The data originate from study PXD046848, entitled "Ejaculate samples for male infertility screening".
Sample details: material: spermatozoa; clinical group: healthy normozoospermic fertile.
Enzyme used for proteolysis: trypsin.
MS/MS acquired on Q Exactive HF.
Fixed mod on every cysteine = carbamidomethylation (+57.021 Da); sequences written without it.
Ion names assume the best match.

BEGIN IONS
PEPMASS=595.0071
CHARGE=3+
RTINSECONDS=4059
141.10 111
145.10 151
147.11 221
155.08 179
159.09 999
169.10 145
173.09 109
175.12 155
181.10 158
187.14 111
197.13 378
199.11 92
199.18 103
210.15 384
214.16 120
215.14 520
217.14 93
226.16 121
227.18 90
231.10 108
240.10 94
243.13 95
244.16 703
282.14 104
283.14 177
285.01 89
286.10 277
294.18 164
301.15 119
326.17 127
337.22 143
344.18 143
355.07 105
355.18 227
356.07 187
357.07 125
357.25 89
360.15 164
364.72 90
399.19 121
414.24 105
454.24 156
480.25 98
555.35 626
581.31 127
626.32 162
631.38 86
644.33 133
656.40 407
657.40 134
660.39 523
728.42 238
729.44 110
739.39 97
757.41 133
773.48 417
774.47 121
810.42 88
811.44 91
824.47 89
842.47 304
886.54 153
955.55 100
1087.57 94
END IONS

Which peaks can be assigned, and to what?
y(1) +K 147.11; y(2) +P 244.16; y(3) +L 357.25; y(5) +PT 555.35; y(6) +T 656.40; y(7) +W 842.47; y(8) +L 955.55; b(2) +AT 173.09; b(3) +Q 301.15; b(4) +I 414.24; b(6) +TE 644.33; b(7) +L 757.41; y(2)-H2O 226.16; y(7)-H2O 824.47; b(2)-H2O 155.08; b(3)-H2O 283.14; b(6)-H2O 626.32; b(7)-H2O 739.39; b(8)-H2O 810.42; a(2) 145.10; internal-TP-H2O 181.10; internal-IT-CO 187.14; internal-IT-H2O 197.13; internal-TP 199.11; internal-IT 215.14; internal-TE 231.10; internal-EL 243.13; internal-ITE-H2O 326.17; internal-ITE 344.18; immonium W 159.09

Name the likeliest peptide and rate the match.
ATQITELALWTPTLPK
Confidence: 99%

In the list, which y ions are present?
y1, y2, y3, y5, y6, y7 and y8.

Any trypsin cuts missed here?
No.

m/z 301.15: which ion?
The peak at m/z 301.15 is b(3): the first 3 residues (ATQ), charge 1+.